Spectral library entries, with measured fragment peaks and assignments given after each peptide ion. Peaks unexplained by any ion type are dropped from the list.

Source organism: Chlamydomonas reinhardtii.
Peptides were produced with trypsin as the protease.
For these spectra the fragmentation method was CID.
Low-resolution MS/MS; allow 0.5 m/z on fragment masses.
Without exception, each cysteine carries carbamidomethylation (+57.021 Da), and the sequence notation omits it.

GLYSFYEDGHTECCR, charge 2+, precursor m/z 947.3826
495.21,177 <y3+>
550.25,128 <b5-H2O+>
624.18,289 <y4+>
663.96,140 <y10++>
713.37,107 <b6-H2O+>
725.28,616 <y5+>
726.24,110 <y5+ isotope>
737.47,221 <y11++>
781.00,599 <y12++>
860.48,113 <b7+ or b14++>
862.43,801 <y6+>
863.39,96 <y6+ isotope>
901.39,206 <y7-H2O+>
902.42,125 <y7-H2O+ isotope>
919.38,999 <y7+>
920.42,331 <y7+ isotope>
938.48,975 <p-H2O++>
975.44,117 <b8+>
1034.42,611 <y8+>
1035.44,177 <y8+ isotope>
1145.41,131 <y9-H2O+>
1146.53,96 <y9-H2O+ isotope>
1163.46,686 <y9+>
1164.48,253 <y9+ isotope>
1169.54,265 <b10+>
1170.49,111 <b10+ isotope>
1270.53,178 <b11+>
1271.57,95 <b11+ isotope>
1326.49,819 <y10+>
1327.58,420 <y10+ isotope>
1399.65,206 <b12+>
1400.66,135 <b12+ isotope>
1473.66,205 <y11+>
1474.57,103 <y11+ isotope>
1560.61,220 <y12+>
1561.68,92 <y12+ isotope>
Conf.: 99%

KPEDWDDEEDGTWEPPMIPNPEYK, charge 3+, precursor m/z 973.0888
536.20,39 <y4+>
593.44,999 <y10++>
657.92,36 <y11++>
747.36,348 <y6+>
748.34,87 <y6+ isotope>
802.53,71 <b13++>
858.02,227 <b14-H2O++>
860.43,86 <y7+>
861.45,24 <y7+ isotope>
867.01,353 <b14++>
887.47,22 <y15++>
915.56,113 <b15++>
1016.43,28 <y17++>
1086.19,404 <b18++>
1088.53,130 <y9+>
1089.60,43 <y9+ isotope>
1185.60,650 <y10+>
1186.60,317 <y10+ isotope>
1259.60,23 <b10+>
1314.65,85 <y11+>
1315.70,56 <y11+ isotope>
1417.65,65 <b12+>
1418.63,37 <b12+ isotope>
1603.63,56 <b13+>
1714.69,32 <b14-H2O+>
1732.69,362 <b14+>
1733.67,276 <b14+ isotope>
Conf.: 99%